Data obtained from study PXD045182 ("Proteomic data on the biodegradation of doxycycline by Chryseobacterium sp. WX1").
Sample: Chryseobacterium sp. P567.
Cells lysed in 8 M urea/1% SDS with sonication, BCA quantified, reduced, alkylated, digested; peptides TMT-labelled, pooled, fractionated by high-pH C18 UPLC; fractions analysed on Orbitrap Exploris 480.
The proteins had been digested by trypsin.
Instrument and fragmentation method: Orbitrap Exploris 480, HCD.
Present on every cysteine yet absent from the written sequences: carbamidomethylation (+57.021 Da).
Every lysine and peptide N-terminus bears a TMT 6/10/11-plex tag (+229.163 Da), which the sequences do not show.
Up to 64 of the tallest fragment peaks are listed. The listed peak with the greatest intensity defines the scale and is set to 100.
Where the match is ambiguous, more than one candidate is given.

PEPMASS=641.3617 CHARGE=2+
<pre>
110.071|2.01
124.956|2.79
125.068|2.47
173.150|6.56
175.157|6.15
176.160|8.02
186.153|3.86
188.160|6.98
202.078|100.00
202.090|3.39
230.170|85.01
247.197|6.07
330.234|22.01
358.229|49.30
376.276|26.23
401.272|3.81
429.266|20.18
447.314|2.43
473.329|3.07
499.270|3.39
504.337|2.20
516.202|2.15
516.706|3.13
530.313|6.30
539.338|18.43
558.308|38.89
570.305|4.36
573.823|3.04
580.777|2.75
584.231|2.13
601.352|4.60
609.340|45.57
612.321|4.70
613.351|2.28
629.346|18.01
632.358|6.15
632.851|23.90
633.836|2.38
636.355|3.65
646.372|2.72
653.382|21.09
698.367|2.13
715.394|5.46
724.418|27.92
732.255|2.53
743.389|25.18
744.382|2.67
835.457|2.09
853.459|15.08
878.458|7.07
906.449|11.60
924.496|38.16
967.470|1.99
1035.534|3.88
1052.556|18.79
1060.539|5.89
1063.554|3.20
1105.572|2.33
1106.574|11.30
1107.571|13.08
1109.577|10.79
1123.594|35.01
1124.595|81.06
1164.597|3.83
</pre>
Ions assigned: 230.17 whole tag, 330.23 a1, 358.23 b1, 376.28 y1, 401.27 a2, 429.27 b2, 530.31 a3, 539.34 y2, 558.31 b3, 601.35 a4, 612.32 b4-NH3, 629.35 b4, 632.36 precursor-H2O²⁺, 632.85 precursor-NH3²⁺, 636.36 y3-NH3, 653.38 y3, 715.39 a5, 724.42 y4, 743.39 b5, 835.46 y5-H2O, 853.46 y5, 878.46 a6, 906.45 b6, 924.50 y6
Candidate sequences: {"QAEANYK": "99%"}
Chemical formula: C51[13C]8H94N12[15N]2O17; Matched intensity: 53%; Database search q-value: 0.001